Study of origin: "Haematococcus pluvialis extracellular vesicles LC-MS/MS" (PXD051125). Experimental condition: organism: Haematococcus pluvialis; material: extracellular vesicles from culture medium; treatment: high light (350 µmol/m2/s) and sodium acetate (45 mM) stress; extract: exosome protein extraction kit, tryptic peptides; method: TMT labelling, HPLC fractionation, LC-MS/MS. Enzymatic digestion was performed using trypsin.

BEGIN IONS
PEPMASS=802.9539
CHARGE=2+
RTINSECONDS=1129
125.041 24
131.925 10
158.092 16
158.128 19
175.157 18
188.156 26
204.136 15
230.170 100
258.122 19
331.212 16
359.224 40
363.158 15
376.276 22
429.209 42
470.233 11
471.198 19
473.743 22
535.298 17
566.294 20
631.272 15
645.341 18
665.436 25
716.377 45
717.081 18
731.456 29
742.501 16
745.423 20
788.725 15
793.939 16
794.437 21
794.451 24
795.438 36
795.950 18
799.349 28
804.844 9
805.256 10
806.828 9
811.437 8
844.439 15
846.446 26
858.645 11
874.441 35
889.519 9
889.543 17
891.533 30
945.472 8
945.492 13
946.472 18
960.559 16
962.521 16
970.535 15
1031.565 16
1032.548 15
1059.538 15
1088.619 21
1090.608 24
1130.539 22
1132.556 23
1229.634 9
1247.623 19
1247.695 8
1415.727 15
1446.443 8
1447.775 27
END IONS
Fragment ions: y1 +K(+229.16) 376.276 | y5 731.456 | y7 +SA 889.519 | y8 +A 960.559 | y9 +Q 1088.619 | b4 645.341 | b5 +A 716.377 | b7 +SA 874.441 | b8 +A 945.492 | b9 +N 1059.538 | b11 +AV 1229.634 | a1 331.212 | a7 846.446 | precursor-H2O^2 793.939 | precursor-NH3^2 794.437 | tag ion 230.170
Call: (+229.16)-EASQASAANAVK(+229.16)
Confidence: high, 99%
Modifications: a TMT 6/10/11-plex tag on the N-terminus and a TMT 6/10/11-plex tag on K12
Formula: C62[13C]8H119N17[15N]2O23
Calculated monoisotopic mass: 1603.8935 Da
Precursor mass error: -0.2 ppm
Cleavages seen: 7 of 11
Protein match: SpoU_methylase domain-containing protein (HaLaN_02687, A0A699YCG2)
Order taken from the database: E1-S3, S6-A7, A10-V11